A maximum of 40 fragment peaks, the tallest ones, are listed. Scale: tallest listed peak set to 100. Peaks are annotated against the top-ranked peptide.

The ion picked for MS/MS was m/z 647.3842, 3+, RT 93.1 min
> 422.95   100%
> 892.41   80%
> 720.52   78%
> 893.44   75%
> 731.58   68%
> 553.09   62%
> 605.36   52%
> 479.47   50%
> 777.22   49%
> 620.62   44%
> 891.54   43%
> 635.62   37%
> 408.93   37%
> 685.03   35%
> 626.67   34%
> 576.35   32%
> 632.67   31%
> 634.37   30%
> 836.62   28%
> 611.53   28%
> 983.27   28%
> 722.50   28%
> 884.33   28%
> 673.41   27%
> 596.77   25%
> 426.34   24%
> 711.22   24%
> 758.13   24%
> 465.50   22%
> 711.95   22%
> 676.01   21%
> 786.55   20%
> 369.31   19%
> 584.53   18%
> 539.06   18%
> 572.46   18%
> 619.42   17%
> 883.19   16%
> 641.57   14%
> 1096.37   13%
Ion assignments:
572.46  y5
673.41  y6 +T
836.62  y7 +Y
1096.37  y9 +IF
422.95  b3(2+) +(tmt)-K(tmt)QE
479.47  b4(2+) +I
553.09  b5(2+) +F
634.37  b6(2+) +Y
685.03  b7(2+) +T
720.52  b8(2+) +A
777.22  b9(2+) +I
676.01  b7-18(2+)
641.57  precursor-18(3+)
Peptide: (tmt)-K(tmt)QEIFYTAIVNR 0.99
Calculated monoisotopic mass: 1939.1297 Da
Intensity explained: 37%
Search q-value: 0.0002
From protein: Lymphoid-specific helicase (HELLS, Q9NRZ9)
Protein positions: 475-486
Precursor neutral mass: 1939.131 Da

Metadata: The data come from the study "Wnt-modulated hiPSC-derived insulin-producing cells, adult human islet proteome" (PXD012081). Source species: Homo sapiens. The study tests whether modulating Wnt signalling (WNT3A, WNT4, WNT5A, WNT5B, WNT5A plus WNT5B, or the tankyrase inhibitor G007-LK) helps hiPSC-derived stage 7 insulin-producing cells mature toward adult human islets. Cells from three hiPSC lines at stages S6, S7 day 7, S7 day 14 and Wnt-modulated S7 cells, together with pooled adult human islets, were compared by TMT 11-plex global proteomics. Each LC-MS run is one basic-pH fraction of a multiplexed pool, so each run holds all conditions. Experimental condition: run type: fraction series; material: hiPSC-derived pancreatic endocrine cells and adult pancreatic islets (mixed in TMT pool); extract: basic pH reversed-phase peptide fraction. Proteins were cut into peptides with trypsin. Peptides were fragmented with CID and the spectra were recorded on Orbitrap Fusion. Fragment tolerance: 0.5 m/z.